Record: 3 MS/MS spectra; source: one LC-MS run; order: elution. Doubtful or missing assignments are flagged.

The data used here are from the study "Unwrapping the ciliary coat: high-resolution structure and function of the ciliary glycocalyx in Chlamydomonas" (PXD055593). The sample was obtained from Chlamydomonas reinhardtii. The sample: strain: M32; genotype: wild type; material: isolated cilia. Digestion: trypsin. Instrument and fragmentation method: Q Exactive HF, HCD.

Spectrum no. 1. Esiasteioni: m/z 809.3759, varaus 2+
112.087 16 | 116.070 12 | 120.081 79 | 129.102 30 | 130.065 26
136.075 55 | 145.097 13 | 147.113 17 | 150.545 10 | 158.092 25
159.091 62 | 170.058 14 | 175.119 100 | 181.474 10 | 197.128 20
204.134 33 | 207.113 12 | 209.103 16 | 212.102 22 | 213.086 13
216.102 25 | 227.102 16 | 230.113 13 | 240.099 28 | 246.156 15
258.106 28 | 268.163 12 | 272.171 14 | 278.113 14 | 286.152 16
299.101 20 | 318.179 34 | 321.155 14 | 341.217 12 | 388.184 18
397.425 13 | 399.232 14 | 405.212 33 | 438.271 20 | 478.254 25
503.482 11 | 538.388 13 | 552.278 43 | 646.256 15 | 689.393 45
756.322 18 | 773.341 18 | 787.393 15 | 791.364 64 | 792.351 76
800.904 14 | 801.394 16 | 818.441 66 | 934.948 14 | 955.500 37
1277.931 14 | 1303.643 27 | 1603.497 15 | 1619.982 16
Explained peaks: nothing assigned
Best match: not identified

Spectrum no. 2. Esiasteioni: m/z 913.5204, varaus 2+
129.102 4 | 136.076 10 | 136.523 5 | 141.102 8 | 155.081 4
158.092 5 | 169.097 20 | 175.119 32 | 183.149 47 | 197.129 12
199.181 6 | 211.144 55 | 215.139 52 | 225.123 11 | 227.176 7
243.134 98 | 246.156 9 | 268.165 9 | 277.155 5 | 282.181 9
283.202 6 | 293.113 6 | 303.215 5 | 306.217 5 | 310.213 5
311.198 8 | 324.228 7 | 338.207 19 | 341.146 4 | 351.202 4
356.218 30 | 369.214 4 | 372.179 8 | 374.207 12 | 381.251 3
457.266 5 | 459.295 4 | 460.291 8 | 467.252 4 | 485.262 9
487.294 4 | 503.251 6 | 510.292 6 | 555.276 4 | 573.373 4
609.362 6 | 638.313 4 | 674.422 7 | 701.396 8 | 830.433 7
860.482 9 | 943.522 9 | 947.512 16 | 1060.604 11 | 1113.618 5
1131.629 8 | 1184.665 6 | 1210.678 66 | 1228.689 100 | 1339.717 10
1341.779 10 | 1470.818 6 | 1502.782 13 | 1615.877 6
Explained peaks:
- y1 +R, 175.119
- y4 +ATI, 460.291
- y5 +I, 573.373
- y6 +T, 674.422
- y8 +GE, 860.482
- y9 +S, 947.512
- y10 +L, 1060.604
- y11 +A, 1131.629
- y12 +P, 1228.689
- y13 +L, 1341.779
- y14 +E, 1470.818
- b2 +EL, 243.134
- b3 +L, 356.218
- b4 +E, 485.262
- y1-NH3, 158.092
- y11-H2O, 1113.618
- y12-H2O, 1210.678
- b2-H2O, 225.123
- b3-H2O, 338.207
- b4-H2O, 467.252
- a2, 215.139
- a4, 457.266
- int. PA-CO, 141.102
- int. PA, 169.097
- int. LL-CO, 199.181
- int. LL, 227.176
- int. LPA, 282.181
- int. PALS, 369.214
- int. PALSGE, 555.276
Best match: ELLELPALSGETIATIR (0.99)
Likely interfering peptide: LPIYEPGLLEVVQEAR, charge 2, m/z 913.52; its peaks: b2 211.144, y2 246.156, b3 324.228, b4 487.294, y6 701.396, y7 830.433, y8 943.522, y12 1339.717, y13 1502.782, y14 1615.877

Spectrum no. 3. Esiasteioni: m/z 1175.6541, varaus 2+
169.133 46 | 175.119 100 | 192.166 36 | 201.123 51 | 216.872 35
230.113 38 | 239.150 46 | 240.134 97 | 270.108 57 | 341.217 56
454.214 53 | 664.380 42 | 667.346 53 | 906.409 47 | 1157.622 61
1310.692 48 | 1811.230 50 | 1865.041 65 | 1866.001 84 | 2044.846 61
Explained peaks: nothing assigned
Best match: none found